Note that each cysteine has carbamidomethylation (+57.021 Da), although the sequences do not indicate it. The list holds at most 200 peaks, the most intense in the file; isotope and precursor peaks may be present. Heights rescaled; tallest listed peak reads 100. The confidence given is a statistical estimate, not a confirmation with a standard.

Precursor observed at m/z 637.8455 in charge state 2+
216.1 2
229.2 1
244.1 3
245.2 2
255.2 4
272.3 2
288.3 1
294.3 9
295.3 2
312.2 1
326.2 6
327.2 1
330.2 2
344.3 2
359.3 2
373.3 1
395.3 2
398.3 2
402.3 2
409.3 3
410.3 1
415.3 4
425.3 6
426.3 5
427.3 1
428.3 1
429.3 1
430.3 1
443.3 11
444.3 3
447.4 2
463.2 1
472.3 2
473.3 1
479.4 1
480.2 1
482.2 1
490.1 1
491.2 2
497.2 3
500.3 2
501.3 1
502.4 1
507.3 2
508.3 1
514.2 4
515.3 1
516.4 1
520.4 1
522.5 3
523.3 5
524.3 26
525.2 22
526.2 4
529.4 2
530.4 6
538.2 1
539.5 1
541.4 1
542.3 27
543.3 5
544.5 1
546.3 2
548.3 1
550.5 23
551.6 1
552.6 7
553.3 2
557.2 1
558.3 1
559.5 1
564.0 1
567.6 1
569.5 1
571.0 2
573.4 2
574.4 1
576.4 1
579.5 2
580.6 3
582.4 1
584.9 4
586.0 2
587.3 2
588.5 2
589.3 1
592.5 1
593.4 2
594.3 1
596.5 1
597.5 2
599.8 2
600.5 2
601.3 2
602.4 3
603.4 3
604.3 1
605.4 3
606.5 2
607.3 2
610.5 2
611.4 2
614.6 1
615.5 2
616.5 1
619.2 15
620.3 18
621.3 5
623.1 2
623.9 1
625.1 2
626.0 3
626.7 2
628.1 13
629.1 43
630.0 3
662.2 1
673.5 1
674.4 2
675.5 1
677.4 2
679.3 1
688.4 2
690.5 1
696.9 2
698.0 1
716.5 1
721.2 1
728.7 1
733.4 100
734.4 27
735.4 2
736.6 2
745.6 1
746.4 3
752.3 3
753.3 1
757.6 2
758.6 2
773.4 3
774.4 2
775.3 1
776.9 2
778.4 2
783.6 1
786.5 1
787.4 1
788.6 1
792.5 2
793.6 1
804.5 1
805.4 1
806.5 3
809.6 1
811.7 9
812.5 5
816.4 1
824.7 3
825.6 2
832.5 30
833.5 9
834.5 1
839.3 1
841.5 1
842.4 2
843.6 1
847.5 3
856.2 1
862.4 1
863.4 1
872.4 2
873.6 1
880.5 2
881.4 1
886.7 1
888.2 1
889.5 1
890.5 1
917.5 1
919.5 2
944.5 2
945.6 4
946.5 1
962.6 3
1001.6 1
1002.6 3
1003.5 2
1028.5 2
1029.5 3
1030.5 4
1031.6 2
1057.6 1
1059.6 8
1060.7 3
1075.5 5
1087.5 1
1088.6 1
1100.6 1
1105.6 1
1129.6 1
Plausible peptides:
- NTGGLVPLGAGYR [0.99]
Modifications: none
Chemical formula: C56H91N17O17
Calculated monoisotopic mass: 1273.6779 Da
Mass error: -1.1 ppm
Explained intensity: 40%
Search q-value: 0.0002
Precursor neutral mass: 1273.676 Da
Peak identities:
* 395.3 = y3
* 523.3 = y5
* 733.4 = y7
* 832.5 = y8
* 945.6 = y9
* 1002.6 = y10
* 1059.6 = y11
* 216.1 = b2
* 330.2 = b4
* 443.3 = b5
* 542.3 = b6
* 880.5 = b10
* 255.2 = b3-H2O
* 425.3 = b5-H2O
* 524.3 = b6-H2O
* 919.5 = b11-H2O
* 629.1 = p-H2O²⁺
* 444.3 = b5 iso1
* 543.3 = b6 iso1
* 833.5 = y8 iso1
* 881.4 = b10 iso1
* 946.5 = y9 iso1
* 1003.5 = y10 iso1
* 1060.7 = y11 iso1

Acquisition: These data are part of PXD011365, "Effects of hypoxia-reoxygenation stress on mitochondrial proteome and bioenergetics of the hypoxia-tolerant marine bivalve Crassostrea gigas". Sample organism: Magallana gigas. The sample: material: gill mitochondria; extract: phosphoprotein-enriched mitochondrial proteins. Digested with trypsin. Low-resolution MS/MS; allow 0.5 m/z on fragment masses.